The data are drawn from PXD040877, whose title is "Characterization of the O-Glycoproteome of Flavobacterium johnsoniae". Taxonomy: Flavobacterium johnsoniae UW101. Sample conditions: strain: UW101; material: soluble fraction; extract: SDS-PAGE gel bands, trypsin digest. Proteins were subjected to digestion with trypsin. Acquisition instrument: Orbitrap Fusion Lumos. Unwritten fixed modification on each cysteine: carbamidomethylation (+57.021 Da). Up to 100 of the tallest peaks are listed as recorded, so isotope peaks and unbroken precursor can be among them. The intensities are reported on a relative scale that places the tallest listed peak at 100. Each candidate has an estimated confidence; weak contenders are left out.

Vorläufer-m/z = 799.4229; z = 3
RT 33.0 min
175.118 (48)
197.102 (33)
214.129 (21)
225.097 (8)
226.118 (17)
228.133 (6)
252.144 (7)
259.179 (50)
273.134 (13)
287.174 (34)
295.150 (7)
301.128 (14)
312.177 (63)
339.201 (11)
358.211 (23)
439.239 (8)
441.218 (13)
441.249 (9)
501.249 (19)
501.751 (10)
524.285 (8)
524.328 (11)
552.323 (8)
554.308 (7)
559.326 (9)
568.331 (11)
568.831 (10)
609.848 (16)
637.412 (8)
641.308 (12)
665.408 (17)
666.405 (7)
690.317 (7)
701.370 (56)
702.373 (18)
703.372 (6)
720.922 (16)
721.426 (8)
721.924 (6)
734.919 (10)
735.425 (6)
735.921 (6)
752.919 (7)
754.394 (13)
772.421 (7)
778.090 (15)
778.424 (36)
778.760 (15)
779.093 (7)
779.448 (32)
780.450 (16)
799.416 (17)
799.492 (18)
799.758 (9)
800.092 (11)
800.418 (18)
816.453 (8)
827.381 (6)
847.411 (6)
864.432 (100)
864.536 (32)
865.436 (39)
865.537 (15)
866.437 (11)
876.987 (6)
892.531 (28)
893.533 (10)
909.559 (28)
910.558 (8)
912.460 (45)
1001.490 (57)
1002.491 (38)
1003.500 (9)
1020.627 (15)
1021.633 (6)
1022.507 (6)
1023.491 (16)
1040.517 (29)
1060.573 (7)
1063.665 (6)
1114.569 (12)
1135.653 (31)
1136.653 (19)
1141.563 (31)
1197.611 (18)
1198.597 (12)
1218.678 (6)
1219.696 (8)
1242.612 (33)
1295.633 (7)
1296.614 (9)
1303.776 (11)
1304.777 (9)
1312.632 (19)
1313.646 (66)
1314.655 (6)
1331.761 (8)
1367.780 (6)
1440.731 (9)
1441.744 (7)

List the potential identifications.
GRPQLLNLKDM(ox)IHYFIEHR, 99%

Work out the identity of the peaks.
864.432 -> y6 | 312.177 -> y2 | 1001.490 -> y7 | 701.370 -> y5 | 175.118 -> y1 | 865.436 -> y6 iso1 | 1002.491 -> y7 iso1 | 778.424 -> prec-CH4SO(3+) iso1 | 197.102 -> b2-NH3 | 864.536 -> a8 | 779.448 -> b7 | 1135.653 -> b10 | 892.531 -> b8 | 214.129 -> b2 | 1136.653 -> b10 iso1 | 1312.632 -> y10-CH4SO | 501.249 -> y7(2+) | 702.373 -> y5 iso1 | 1197.611 -> y9-CH4SO | 665.408 -> b6 | 226.118 -> internal PQ | 780.450 -> b7 iso1 | 865.537 -> a8 iso1 | 1020.627 -> b9 | 778.090 -> prec-CH4SO(3+) | 778.760 -> prec-CH4SO(3+) iso2 | 301.128 -> internal HY | 273.134 -> internal HY-CO | 441.218 -> y3 | 1114.569 -> y8 | 339.201 -> internal PQL | 524.328 -> a5 | 568.331 -> b10(2+) | 866.437 -> y6 iso2 | 501.751 -> y7(2+) iso1 | 568.831 -> b10(2+) iso1 | 893.533 -> b8 iso1 | 1003.500 -> y7 iso2 | 559.326 -> b10-H2O(2+) | 1440.731 -> y11-CH4SO | 552.323 -> b5 | 637.412 -> a6 | 439.239 -> b4 | 1441.744 -> y11-CH4SO iso1 | 295.150 -> y2-NH3 | 779.093 -> prec-CH4SO(3+) iso3 | 554.308 -> y4 | 847.411 -> y6-NH3 | 1021.633 -> b9 iso1 | 228.133 -> internal LN | 703.372 -> y5 iso2

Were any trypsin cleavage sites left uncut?
The peptide has 1, after K9.

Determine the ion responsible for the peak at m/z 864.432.
The peak at m/z 864.432 is the ion y6, which here means the last 6 residues (YFIEHR), charge 1+.

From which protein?
DNA gyrase subunit A (gyrA, A5FGR8), residues 337 to 355.

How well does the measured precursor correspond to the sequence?
Calculated m/z: 799.4267; error: -4.8 ppm.